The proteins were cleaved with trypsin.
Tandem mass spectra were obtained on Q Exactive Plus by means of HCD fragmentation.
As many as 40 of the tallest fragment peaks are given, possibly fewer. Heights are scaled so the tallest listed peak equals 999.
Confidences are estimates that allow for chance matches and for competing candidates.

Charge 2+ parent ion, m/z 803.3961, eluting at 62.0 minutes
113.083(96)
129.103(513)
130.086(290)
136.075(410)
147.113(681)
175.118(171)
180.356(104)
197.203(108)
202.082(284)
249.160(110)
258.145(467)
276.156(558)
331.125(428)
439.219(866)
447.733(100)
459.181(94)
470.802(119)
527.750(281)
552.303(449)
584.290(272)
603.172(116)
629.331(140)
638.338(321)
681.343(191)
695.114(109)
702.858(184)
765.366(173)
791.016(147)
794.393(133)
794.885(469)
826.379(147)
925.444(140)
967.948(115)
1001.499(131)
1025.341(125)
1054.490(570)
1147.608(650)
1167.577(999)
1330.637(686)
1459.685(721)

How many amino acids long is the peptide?
13 residues in total.

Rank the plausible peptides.
SNEQPNRVEIYEK
Match confidence: firm, 99%

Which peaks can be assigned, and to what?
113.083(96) unknown
129.103(513) y1-18
130.086(290) y1-17
136.075(410) immonium Y
147.113(681) y1
175.118(171) unknown
180.356(104) unknown
197.203(108) unknown
202.082(284) b2
249.160(110) unknown
258.145(467) y2-18
276.156(558) y2
331.125(428) b3
439.219(866) y3
447.733(100) unknown
459.181(94) b4
470.802(119) unknown
527.750(281) b9^2+
552.303(449) y4
584.290(272) b10^2+
603.172(116) unknown
629.331(140) y10-18^2+
638.338(321) y10^2+
681.343(191) y5
695.114(109) unknown
702.858(184) y11^2+
765.366(173) unknown
791.016(147) unknown
794.393(133) parent-18^2+
794.885(469) parent-17^2+
826.379(147) b7
925.444(140) b8
967.948(115) unknown
1001.499(131) unknown
1025.341(125) unknown
1054.490(570) b9
1147.608(650) y9
1167.577(999) b10
1330.637(686) b11
1459.685(721) b12

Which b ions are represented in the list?
b2, b3, b4, b7, b8, b9, b10, b11 and b12.

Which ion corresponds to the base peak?
Ion: b10. m/z: 1167.577. Corresponds to the first 10 residues (SNEQPNRVEI), charge 1+.

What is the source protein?
Cytoplasmic FMR1-interacting protein (Cyfip, Q9VF87), residues 98 to 110; number of other genes with the same peptide: 1.

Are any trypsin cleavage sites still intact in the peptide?
The missed-cleavage count is 1, with no cut after R7.